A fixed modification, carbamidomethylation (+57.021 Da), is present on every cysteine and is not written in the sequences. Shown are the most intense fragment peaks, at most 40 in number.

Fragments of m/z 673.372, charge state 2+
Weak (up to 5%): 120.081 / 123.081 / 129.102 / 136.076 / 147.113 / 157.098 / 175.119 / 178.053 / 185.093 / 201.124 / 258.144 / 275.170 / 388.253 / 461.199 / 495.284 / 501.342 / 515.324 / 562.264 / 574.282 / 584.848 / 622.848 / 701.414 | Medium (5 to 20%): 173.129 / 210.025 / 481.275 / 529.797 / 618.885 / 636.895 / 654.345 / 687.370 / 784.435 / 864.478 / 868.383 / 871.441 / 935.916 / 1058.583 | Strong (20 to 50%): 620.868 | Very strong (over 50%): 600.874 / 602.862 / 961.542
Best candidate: SLSPPYAELIQK
Assignment confidence: high
Not ruled out: none in contention
Modifications: none | Explained intensity: 34% | Cleavages seen: 9 of 11 | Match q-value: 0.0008 | Protein match: Betaine lipid synthase (BTA1, Q6DN05) | Protein's organism: Chlamydomonas reinhardtii | Residues the ladder does not order: S1-L2, A7-E8
Assignments:
129.102 → y1-H2O
136.076 → Y immonium
147.113 → y1
173.129 → a2
201.124 → b2
258.144 → y2-NH3
275.170 → y2
388.253 → y3
461.199 → int. PYAE
481.275 → y8++
501.342 → y4
529.797 → y9++
574.282 → int. PYAEL
687.370 → int. PYAELI
701.414 → y6
864.478 → y7
961.542 → y8
1058.583 → y9

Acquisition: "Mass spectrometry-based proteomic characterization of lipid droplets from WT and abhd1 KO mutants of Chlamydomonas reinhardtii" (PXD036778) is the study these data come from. The sample was obtained from Chlamydomonas reinhardtii. Sample details: material: isolated lipid droplets; treatment: nitrogen starvation; genotype: abhd1-2 knockout. Digestion protease: trypsin. Which instrument? Q Exactive HF.